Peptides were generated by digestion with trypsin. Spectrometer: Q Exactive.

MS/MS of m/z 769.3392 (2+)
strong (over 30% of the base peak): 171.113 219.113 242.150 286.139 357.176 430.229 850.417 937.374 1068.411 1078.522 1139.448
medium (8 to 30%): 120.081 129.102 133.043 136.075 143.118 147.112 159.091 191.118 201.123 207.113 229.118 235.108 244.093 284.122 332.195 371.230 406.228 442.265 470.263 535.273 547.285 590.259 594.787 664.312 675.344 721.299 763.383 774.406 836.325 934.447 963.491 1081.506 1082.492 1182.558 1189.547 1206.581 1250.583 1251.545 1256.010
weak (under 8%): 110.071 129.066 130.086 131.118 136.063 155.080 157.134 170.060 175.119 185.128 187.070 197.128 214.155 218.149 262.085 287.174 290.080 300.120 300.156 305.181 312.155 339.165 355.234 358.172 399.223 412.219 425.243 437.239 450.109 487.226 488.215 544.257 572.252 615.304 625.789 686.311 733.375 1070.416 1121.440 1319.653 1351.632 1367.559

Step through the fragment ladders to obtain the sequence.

Precursor (2+) at m/z 769.3392: neutral mass 1536.664 Da.

Reading from the C-terminal end, the y series starts at water plus a proton (19.018):
y1 147.112: +128.094 = K
y(n) 430.229: +283.117 = tentatively P + W, order unknown
y(n) 590.259: +160.030 = C(+57.02)
y(n) 721.299: +131.040 = M
y(n) 836.325: +115.026 = D
y(n) 937.374: +101.049 = T
y(n) 1068.411: +131.037 = M
y(n) 1139.448: +71.037 = A
y(n) 1367.559: +228.111 = tentatively D + L/I, or E + V, or M + P, order unknown
How far from the last y ion to MH+? 170.11 = tentatively A + V, or G + L/I, order unknown

b ions read from the N-terminal end; the starting point is a proton (1.007):
b2 171.113: +170.106 = tentatively A + V, or G + L/I, order unknown
b3 286.139: +115.026 = D
b4 399.223: +113.084 = L/I
b5 470.263: +71.040 = A

What the steps support is [170.106 Da]DLAMTDMC[Carbamidomethyl][283.117 Da]K; they leave the rest open. L stands for leucine or isoleucine, which have the same mass.

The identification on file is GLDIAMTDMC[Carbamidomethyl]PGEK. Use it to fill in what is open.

170.106 Da is GL, whose residues add up to 170.106.
283.117 Da is PGE, whose residues add up to 283.117.
The whole peptide comes to 1536.662 Da, against 1536.664 measured.

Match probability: 0.99
Annotation: y4+ 430.229, b3+ 286.139, y10+ 1139.448, y9+ 1068.411, y8+ 937.374, b2+ 171.113, y7+ 836.325, a2+ 143.118, y5+ 590.259, y6+ 721.299, a4+ 371.230, y1-H2O+ 129.102, y1+ 147.112, imm(C(cam)) 133.043, a5+ 442.265, b5+ 470.263, PGE internal 284.122, y1-NH3+ 130.086, y12+ 1367.559, b4+ 399.223, DIA internal 300.156, y10-H2O+ 1121.440, y4-H2O+ 412.219, y5-H2O+ 572.252
Probable co-eluting peptide: AGILTFC[Carbamidomethyl]VGASQANK/2 at m/z 768.90, with b2+ 129.066, b3+ 242.150, y3+ 332.195, b4+ 355.234, y5+ 547.285, y7+ 675.344, b7+ 763.383, y8+ 774.406, y10+ 1081.506, y11+ 1182.558